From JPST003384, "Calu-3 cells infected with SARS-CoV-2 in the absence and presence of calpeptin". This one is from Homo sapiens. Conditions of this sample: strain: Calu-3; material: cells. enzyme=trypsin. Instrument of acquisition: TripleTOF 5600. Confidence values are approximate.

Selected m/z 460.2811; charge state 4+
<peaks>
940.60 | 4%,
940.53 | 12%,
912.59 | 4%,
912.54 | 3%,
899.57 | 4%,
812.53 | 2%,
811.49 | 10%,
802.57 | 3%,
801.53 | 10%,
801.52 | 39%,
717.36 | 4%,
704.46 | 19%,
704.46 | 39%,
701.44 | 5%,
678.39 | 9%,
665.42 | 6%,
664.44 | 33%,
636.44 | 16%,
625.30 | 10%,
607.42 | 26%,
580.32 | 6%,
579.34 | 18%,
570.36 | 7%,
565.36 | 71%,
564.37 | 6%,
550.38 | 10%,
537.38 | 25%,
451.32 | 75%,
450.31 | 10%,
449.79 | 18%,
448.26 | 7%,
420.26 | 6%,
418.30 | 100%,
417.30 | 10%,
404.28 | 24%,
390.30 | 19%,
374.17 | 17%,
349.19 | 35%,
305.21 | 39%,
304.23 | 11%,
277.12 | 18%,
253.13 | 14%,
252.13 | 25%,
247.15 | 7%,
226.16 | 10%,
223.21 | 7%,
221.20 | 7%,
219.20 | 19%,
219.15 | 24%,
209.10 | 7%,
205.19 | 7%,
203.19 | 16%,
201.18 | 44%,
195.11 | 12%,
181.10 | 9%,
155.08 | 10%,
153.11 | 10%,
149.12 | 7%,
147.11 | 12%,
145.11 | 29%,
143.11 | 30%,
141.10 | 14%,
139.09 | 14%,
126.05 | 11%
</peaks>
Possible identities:
1. (+304.21)-IFVFEPPPGVK(+304.21) (prob. 0.99)
Modified residues: an iTRAQ 8-plex tag on the N-terminus and an iTRAQ 8-plex tag on K11
Chemical formula: C76[13C]14H140N18[15N]2O20
Calculated monoisotopic mass: 1837.0963 Da
Mass error: -0.6 ppm
Explained intensity: 55%
Bonds covered: 9 of 10
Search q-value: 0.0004
From protein: Cytoplasmic dynein 1 heavy chain 1 (DYNC1H1, Q14204)
Location: 4144-4154
Species: Homo sapiens
Observed mass: 1837.095 Da
Peak annotations:
155.08 → int(PG)
195.11 → int(PP)
219.15 → int(FV-CO)
226.16 → y1++
247.15 → int(FV)
252.13 → int(PPG)
305.21 → cleaved tag
390.30 → a1
418.30 → b1
448.26 → int(PPPGV)
449.79 → y6++
451.32 → y1
537.38 → a2
550.38 → y2
565.36 → b2
579.34 → y8-NH3++
636.44 → a3
664.44 → b3
704.46 → y4
801.52 → y5
811.49 → b4
912.54 → a5
940.53 → b5